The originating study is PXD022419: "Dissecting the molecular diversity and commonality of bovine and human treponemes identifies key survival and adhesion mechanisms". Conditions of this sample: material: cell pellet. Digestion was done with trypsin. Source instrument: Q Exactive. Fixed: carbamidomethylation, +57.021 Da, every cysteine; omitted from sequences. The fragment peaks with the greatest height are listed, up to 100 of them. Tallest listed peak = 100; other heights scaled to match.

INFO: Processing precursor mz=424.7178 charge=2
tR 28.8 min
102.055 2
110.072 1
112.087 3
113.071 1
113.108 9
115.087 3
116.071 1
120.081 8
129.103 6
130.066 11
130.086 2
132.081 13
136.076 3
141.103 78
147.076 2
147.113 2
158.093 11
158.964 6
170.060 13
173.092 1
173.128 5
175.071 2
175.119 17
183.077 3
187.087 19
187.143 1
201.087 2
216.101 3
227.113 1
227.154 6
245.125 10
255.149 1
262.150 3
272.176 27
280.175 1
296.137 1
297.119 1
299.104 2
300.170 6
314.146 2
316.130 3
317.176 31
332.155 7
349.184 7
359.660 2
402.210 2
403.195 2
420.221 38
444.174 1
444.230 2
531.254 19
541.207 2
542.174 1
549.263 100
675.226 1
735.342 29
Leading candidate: LWEASSR
Confidence: 99%
Mods: none | Molecular formula: C37H57N11O12 | Precursor error: +2.6 ppm | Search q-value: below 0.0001 | Source protein: Alpha-1,4 glucan phosphorylase (glgP, A0A0B7H314) | Order taken from the database: none
Assigned peaks:
- 175.119: y(1)
- 262.150: y(2)
- 349.184: y(3)
- 420.221: y(4)
- 549.263: y(5)
- 735.342: y(6)
- 300.170: b(2)
- 158.093: y(1)-NH3
- 245.125: y(2)-NH3
- 332.155: y(3)-NH3
- 402.210: y(4)-H2O
- 403.195: y(4)-NH3
- 531.254: y(5)-H2O
- 359.660: y(6)-NH3^2
- 272.176: a(2)
- 147.076: int. SS-CO
- 173.092: int. EA-CO
- 175.071: int. SS
- 183.077: int. EA-H2O
- 201.087: int. EA
- 316.130: int. WE
- 102.055: immonium E
- 112.087: immonium R-NH3